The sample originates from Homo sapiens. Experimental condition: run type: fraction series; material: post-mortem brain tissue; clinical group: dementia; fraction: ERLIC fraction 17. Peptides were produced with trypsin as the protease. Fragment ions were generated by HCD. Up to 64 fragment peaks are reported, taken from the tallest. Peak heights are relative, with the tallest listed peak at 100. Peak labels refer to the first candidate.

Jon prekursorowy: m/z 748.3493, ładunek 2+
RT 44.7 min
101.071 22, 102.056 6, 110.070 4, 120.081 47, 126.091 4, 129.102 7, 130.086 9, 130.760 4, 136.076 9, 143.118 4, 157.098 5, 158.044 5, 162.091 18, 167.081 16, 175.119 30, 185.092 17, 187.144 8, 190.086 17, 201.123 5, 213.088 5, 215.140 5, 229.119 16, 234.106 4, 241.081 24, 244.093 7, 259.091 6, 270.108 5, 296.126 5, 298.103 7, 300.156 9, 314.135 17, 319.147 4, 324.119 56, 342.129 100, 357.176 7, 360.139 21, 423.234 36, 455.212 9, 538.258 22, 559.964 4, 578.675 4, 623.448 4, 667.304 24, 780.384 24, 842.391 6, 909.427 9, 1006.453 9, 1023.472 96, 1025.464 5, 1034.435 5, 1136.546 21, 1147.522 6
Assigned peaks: 175.12 -> y1 +R, 423.23 -> y3 +TF, 538.26 -> y4 +D, 667.30 -> y5 +E, 780.38 -> y6 +I, 909.43 -> y7 +E, 455.21 -> y7 2+, 1023.47 -> y8 +N, 1136.55 -> y9 +I, 158.04 -> b1 +(ac)-D, 259.09 -> b2 +T, 360.14 -> b3 +T, 1006.45 -> y8-NH3, 241.08 -> b2-H2O, 342.13 -> b3-H2O, 244.09 -> NE internal, 357.18 -> INE internal, 102.06 -> imm(E), 120.08 -> imm(F)
Peptide: (ac)-DTTINEIEDTFR (prob. 99%)
Mods: acetylation on the N-terminus
Formula: C63H98N16O26
Calculated monoisotopic mass: 1494.6838 Da
Cleavages seen: 10 of 11
Protein match: V-type proton ATPase subunit F (ATP6V1F, Q16864)
Location: 42-53
Taxon: Homo sapiens
Neutral mass: 1494.684 Da